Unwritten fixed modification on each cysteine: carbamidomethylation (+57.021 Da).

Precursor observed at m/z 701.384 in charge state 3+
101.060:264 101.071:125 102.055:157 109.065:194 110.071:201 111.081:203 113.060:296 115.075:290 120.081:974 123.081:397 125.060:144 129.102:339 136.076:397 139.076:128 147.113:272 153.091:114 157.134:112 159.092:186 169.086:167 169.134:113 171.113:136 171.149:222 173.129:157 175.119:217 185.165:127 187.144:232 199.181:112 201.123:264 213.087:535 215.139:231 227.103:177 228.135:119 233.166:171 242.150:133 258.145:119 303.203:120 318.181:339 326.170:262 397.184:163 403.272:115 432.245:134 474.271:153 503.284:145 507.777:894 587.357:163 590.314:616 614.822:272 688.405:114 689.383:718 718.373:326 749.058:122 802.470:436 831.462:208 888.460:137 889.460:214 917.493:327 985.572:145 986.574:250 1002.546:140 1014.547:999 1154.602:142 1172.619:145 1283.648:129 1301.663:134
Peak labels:
y1 +K 147.113
y3 +GV 303.203
y4 +E 432.245
y5 +A 503.284
y6 +S 590.314
y7 +V 689.383
y8 +I 802.470
y9 +D 917.493
y10 +P 1014.547
y10++ 507.777
y12 +GT 1172.619
y13 +E 1301.663
b2 +IG 171.113
b3 +F 318.181
b6 +IGV 587.357
b7 +T 688.405
y1-H2O 129.102
y12-H2O 1154.602
y13-H2O 1283.648
internal VT-CO 173.129
internal TL-CO 187.144
internal VT 201.123
internal PD 213.087
internal TL 215.139
internal GVT 258.145
internal PDI 326.170
immonium E 102.055
immonium F 120.081
Sequence: IGFIGVTLEGTPDIVSAEGVK
Estimated confidence: 99%
Alternatives: nothing close
Formula: C95H156N22O31
Calculated mass: 2101.1307 Da
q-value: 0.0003

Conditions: The proteins were cleaved with trypsin. Measured on Orbitrap Exploris 480 (HCD).